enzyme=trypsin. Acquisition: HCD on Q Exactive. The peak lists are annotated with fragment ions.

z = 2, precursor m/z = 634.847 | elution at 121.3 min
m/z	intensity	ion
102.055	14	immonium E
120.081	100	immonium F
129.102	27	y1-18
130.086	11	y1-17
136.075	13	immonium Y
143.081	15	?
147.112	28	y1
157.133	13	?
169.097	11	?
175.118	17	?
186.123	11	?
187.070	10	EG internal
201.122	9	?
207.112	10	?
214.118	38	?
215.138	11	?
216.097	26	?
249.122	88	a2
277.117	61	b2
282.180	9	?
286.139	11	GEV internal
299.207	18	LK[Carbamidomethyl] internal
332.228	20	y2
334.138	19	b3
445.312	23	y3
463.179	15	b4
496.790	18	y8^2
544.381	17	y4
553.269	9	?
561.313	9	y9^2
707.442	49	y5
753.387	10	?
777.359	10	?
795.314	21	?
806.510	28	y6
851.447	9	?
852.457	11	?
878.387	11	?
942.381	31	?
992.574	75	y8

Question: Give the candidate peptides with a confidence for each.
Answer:
* FEGEVYVLK[Carbamidomethyl]K - highly likely

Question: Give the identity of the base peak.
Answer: Peak m/z 120.081 -> immonium F: the immonium ion of phenylalanine.

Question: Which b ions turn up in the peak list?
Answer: b2, b3 and b4.